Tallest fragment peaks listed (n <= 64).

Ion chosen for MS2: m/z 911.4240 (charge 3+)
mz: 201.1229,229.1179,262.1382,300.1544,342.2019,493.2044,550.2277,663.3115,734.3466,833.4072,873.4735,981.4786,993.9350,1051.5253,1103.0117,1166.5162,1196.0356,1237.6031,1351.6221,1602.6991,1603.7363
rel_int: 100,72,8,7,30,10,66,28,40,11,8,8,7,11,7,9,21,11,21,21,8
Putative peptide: DIIADSIEAAMGGHNADAFVAIGGC[+71.0371]DK [40%]
Observed mass: 2731.250 Da
Assignments: 201.1229 a2, 229.1179 b2, 550.2277 y5, 734.3466 y7, 342.2019 b3, 663.3115 y6, 1351.6221 y13, 1196.0356 y24++, 833.4072 y8, 1051.5253 y10, 1237.6031 y12, 493.2044 y4, 262.1382 y2, 981.4786 b10-H2O, 1103.0117 y22++, 993.9350 y20-H2O++, 300.1544 int IAD

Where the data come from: The sample comes from Streptococcus mutans serotype C. Conditions of this sample: material: cytoplasmic membrane; medium: Terleckyj defined medium; genotype: sfp deletion. Proteins were cut into peptides with trypsin. The mass spectrometer used for acquisition was Q Exactive HF.